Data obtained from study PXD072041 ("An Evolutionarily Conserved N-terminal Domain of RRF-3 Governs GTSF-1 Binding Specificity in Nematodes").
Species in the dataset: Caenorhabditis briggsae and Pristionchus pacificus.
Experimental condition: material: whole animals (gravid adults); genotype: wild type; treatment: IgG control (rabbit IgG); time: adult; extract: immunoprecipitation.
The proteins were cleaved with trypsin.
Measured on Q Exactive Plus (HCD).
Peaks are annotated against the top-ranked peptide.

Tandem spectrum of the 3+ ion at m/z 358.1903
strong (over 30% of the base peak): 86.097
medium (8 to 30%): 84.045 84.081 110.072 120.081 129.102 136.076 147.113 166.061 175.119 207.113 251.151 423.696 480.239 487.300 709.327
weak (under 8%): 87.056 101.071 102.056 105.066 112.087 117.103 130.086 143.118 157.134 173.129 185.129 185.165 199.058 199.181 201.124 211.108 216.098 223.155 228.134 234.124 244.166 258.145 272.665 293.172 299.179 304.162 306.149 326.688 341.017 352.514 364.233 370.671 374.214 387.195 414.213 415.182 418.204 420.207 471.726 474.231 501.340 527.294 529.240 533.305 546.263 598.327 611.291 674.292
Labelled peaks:
86.097	immonium L/I
423.696	y6^2+
110.072	immonium H
709.327	y5
136.076	immonium Y
480.239	y7^2+
175.119	y1
251.151	internal IH
84.045	immonium E-18
471.726	y7-17^2+
418.204	y3
415.182	y6-17^2+
199.181	a2
223.155	internal IH-28
101.071	immonium Q
102.056	immonium E
304.162	y2
546.263	y4
364.233	b3
87.056	immonium N
529.240	y4-17
352.514	prec-17^3+
414.213	internal IHY
112.087	immonium R-17
527.294	b4
Putative peptide: LIHYQNER [almost certain, 99%]
Molecular formula: C47H73N15O14
Calculated mass: 1071.5461 Da
Backbone bonds with an ion: 7 of 7
From protein: Ferritin (WBGene00113760, A0A2A6CF78)
Position in protein: 100-107
Organism: Pristionchus pacificus
Precursor neutral mass: 1071.549 Da